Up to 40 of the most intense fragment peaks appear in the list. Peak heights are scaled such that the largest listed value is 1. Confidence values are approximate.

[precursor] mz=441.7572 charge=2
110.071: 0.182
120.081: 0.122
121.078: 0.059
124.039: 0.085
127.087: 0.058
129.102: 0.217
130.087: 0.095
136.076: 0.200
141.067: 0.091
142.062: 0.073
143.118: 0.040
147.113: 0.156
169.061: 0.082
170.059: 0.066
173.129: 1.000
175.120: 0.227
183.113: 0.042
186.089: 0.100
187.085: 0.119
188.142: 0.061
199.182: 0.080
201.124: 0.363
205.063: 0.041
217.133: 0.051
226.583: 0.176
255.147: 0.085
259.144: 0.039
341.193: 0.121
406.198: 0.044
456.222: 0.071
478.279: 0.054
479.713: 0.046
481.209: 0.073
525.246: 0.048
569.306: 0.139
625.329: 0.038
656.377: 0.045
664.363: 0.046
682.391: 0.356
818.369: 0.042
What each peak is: 110.07 = immonium H | 129.10 = y1-H2O | 130.09 = y1-NH3 | 147.11 = y1 | 173.13 = a2 | 183.11 = b2-H2O | 201.12 = b2 | 341.19 = y3 | 456.22 = y4 | 569.31 = y5 | 682.39 = y6
Top hit: SIILDHGK
How sure: very high
Modified residues: none; Formula: C39H67N11O12; Explained intensity: 54%; Bonds covered: 5 of 7; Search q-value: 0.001

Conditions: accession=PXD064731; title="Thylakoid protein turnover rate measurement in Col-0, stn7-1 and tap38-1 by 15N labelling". The biological source of the sample is Arabidopsis thaliana. Conditions of this sample: strain: Col-0; genotype: wild type; treatment: 15N metabolic labelling. Enzyme used for proteolysis: trypsin. Mass spectrometer: Orbitrap Exploris 240. Fragmentation method: HCD.